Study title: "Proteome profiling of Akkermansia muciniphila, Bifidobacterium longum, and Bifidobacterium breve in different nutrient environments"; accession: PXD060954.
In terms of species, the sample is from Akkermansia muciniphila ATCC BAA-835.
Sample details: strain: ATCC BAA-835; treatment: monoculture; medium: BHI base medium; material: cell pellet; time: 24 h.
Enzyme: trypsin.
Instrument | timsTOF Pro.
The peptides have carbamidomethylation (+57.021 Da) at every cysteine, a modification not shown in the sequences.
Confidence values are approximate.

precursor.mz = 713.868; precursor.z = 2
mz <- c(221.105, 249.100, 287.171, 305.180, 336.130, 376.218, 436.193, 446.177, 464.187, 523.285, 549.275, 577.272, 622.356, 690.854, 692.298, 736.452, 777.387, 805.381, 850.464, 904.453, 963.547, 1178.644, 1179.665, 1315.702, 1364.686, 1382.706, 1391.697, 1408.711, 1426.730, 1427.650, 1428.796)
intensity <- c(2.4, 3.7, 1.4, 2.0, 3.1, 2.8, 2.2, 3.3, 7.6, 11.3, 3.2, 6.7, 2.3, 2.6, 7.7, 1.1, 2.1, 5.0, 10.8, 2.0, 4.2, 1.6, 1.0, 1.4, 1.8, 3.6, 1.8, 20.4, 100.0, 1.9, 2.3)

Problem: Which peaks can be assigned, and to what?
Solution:
- y3 +GTK, 305.180
- y4 +A, 376.218
- y5 +F, 523.285
- y6 +V, 622.356
- y8 +DL, 850.464
- y9 +L, 963.547
- y11 +SQ, 1178.644
- y12 +H, 1315.702
- b2 +[Glu->pyro-Glu]-EH, 249.100
- b3 +S, 336.130
- b4 +Q, 464.187
- b5 +L, 577.272
- b6 +D, 692.298
- b7 +L, 805.381
- b8 +V, 904.453
- y3-H2O, 287.171
- b4-H2O, 446.177
- a2, 221.105
- a4, 436.193
- a5, 549.275
- a7, 777.387
- precursor, 1426.730

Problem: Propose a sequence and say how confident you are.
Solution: [Glu->pyro-Glu]-EHSQLDLVFAGTK 90%